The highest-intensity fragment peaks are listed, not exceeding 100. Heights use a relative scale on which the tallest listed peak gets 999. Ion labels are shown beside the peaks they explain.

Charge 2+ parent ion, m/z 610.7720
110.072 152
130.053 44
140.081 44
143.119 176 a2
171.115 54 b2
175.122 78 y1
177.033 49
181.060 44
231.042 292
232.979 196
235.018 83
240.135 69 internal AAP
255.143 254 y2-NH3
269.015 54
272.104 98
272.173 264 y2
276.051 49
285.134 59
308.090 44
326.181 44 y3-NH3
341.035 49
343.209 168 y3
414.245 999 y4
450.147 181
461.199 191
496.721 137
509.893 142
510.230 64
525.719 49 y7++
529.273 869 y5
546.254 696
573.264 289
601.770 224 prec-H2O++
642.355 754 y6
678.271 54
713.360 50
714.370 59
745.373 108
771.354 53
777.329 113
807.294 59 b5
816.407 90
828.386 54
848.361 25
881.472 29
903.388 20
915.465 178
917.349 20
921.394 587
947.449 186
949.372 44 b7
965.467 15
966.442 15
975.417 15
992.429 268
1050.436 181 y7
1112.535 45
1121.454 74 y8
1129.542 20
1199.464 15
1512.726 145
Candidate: VAC[Glutathione]LDAAPR (prob. 90%)
Molecular formula: C48H81N15O18S2 | Mass error: -2.5 ppm | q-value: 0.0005 | Order not fixed by the main ion series: none

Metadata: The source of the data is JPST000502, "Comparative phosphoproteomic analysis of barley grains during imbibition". Conditions of this sample: organism: Hordeum vulgare; strain: Golden Promise; material: embryo; extract: phosphopeptide enrichment (HAMMOC, titania). Proteolysis was carried out with trypsin. Measured on TripleTOF 5600.